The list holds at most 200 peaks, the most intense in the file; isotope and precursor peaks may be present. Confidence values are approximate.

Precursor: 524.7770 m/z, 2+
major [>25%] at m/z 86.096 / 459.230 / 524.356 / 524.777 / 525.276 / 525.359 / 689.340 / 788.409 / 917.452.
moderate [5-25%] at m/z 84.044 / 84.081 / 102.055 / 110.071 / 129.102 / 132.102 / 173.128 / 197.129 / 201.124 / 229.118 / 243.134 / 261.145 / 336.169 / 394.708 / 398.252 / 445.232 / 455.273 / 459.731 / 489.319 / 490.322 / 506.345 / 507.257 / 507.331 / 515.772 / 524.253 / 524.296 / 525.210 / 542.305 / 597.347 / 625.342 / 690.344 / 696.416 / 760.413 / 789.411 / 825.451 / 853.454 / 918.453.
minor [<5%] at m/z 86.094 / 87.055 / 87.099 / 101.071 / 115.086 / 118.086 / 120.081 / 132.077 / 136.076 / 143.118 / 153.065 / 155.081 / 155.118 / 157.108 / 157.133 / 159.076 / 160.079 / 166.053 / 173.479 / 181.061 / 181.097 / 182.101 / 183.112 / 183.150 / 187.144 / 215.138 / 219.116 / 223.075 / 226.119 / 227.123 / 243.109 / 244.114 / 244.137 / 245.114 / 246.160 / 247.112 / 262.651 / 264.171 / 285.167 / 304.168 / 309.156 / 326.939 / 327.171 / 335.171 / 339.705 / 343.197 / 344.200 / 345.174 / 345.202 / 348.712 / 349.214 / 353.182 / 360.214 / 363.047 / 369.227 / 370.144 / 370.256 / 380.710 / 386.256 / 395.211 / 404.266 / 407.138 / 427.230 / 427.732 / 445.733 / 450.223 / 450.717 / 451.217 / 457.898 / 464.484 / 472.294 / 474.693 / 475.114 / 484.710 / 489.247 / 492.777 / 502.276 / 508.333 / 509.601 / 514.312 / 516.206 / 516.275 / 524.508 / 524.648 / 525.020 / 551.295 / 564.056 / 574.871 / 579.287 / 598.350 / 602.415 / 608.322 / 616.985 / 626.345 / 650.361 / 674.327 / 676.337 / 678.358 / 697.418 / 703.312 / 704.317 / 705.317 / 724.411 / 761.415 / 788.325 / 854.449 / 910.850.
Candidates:
1. RQLGSM[+15.9949]VEI [0.99]
Modifications: oxidation on M6; Elemental formula: C43H77N13O15S; Calculated mass: 1047.5383 Da; Precursor mass error: +1.1 ppm; Backbone bonds with an ion: 7 of 8; Protein: E3 ubiquitin-protein ligase TRIM39 (TRIM39, Q9HCM9); Protein's organism: Homo sapiens; Precursor neutral mass: 1047.539 Da; Residues whose order the peaks leave open: R1-Q2
Identified fragments:
84.044,E-H2O immonium
86.096,L/I immonium
87.099,L/I immonium 13C
101.071,Q immonium
102.055,E immonium
132.102,y1
201.124,int(VE-CO)
219.116,int(M[+15.9949]V-CO)
229.118,int(VE)
243.134,y2-H2O
244.137,y2-H2O 13C
247.112,int(M[+15.9949]V)
261.145,y2
262.651,b5-H2O²⁺
285.167,b2
336.169,b6-H2O²⁺
345.174,b6²⁺
360.214,y3
370.256,a3
394.708,b7²⁺
395.211,b7²⁺ 13C
398.252,b3
450.223,b8-H2O²⁺
450.717,b8-NH3²⁺
451.217,b8-NH3²⁺ 13C
455.273,b4
459.230,b8²⁺
459.731,b8²⁺ 13C
492.777,precursor-CH4SO²⁺
514.312,a5
515.772,precursor-H2O²⁺
516.275,precursor-H2O²⁺ 13C
524.777,precursor²⁺
525.276,precursor²⁺ 13C
542.305,b5
625.342,b6-CH4SO
626.345,b6-CH4SO 13C
689.340,b6
690.344,b6 13C
724.411,b7-CH4SO
760.413,a7
761.415,a7 13C
788.409,b7
789.411,b7 13C
853.454,b8-CH4SO
854.449,b8-CH4SO 13C
917.452,b8
918.453,b8 13C

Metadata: The origin of the sample is Homo sapiens. Sample conditions: run type: fraction series; strain: SK-N-MC expressing HLA-A*02:01; material: cells; health: Ewing sarcoma; treatment: interferon gamma; dose: 100 IU/mL; time: 24 h; extract: HLA class I peptides (bb7.2 immunoprecipitation); fraction: 1. The peptides were not produced by a protease digestion step. The peptide ions were fragmented by HCD; the mass spectrometer was Orbitrap Fusion.